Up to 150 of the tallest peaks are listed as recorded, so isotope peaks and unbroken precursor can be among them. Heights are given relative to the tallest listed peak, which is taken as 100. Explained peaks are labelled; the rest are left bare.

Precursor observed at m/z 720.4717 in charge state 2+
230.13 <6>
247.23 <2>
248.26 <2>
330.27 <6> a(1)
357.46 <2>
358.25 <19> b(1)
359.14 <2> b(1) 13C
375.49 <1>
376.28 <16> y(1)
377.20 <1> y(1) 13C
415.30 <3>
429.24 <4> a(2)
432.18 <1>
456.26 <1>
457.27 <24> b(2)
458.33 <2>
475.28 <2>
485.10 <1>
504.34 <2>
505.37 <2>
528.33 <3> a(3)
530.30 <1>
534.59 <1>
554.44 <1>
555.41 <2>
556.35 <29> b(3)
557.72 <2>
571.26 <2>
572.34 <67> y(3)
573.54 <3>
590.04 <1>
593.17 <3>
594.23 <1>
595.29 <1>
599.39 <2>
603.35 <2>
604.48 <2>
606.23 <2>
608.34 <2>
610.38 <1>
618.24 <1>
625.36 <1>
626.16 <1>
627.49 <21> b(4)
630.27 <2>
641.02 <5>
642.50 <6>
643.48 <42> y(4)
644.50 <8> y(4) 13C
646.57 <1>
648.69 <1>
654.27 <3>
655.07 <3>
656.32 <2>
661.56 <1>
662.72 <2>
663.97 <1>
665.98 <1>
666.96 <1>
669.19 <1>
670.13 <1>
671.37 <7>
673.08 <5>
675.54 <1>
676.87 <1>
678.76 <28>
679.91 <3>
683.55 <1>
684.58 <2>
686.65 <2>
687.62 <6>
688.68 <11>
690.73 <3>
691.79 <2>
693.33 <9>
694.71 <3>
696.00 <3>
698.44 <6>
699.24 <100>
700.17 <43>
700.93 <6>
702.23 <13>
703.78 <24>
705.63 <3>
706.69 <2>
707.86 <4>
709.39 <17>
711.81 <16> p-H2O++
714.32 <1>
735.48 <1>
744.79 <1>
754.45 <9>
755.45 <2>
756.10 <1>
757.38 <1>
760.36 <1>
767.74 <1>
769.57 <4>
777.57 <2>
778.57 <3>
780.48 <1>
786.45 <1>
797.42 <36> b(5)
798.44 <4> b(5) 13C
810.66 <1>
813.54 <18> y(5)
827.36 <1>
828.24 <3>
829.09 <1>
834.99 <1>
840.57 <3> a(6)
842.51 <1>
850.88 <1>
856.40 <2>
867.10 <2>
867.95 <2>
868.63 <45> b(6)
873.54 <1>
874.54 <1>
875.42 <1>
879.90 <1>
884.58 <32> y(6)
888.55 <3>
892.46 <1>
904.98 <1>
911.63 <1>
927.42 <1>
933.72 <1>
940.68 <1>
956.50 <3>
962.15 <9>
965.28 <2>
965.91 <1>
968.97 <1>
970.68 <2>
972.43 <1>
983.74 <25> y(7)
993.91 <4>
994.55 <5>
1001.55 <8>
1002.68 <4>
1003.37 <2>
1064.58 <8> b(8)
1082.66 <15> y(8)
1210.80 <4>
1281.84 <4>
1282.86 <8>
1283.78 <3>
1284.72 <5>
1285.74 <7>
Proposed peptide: [TMT6plex]-QVVAK[Acetyl]APVK[TMT6plex], probability 99%
PTMs: a TMT 6/10/11-plex tag on the N-terminus, acetylation on K5 and a TMT 6/10/11-plex tag on K9; Calculated monoisotopic mass: 1438.9277 Da; Intensity explained: 46%; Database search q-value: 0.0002; Source protein: Nucleolar and coiled-body phosphoprotein 1 (NOLC1, Q14978); Species: Homo sapiens; Neutral mass: 1438.929 Da; Order not shown by the fragments: P7-V8

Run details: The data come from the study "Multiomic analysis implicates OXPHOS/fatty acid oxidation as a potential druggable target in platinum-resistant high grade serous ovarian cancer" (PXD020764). Biological source: Homo sapiens. Proteolysis: trypsin. Spectra from Orbitrap Fusion, fragmentation method CID. MS2 resolution: low (0.5 m/z tolerance).